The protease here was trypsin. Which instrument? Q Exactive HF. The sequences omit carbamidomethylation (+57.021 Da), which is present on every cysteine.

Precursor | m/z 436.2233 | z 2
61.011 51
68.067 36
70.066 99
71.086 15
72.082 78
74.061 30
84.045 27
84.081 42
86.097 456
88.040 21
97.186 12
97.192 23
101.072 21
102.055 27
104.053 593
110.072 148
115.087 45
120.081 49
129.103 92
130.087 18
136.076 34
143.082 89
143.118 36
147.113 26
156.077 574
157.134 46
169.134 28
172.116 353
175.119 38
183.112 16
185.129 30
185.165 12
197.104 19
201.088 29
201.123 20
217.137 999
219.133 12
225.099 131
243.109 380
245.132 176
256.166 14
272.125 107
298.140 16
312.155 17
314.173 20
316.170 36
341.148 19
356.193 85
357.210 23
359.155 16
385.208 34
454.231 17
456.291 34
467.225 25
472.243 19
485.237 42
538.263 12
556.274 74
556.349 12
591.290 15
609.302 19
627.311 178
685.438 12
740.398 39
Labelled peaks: 84.045 imm(E-H2O), 86.097 imm(L/I), 102.055 imm(E), 104.053 imm(M), 110.072 imm(H), 115.087 int(AA-CO), 143.082 int(AA), 156.077 y1, 157.134 int(LA-CO), 183.112 int(LS-H2O), 185.129 int(LA), 201.088 int(AE), 201.123 int(LS), 217.137 a2, 225.099 y2-H2O, 243.109 y2, 245.132 b2, 256.166 int(LAA), 272.125 int(AAE), 314.173 int(AEL), 316.170 b3, 356.193 y3, 385.208 int(LAAE), 467.225 y4-H2O, 485.237 y4, 538.263 y5-H2O, 556.274 y5, 609.302 y6-H2O, 627.311 y6, 740.398 y7
Possible identities: {"MLAAELSH": "99%"}
Modifications: none
Formula: C37H62N10O12S
Theoretical neutral mass: 870.4269 Da
Matched intensity: 77%
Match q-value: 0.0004
From protein: Myosin light chain alkali (A0A9E7YV02)
Measured neutral mass: 870.432 Da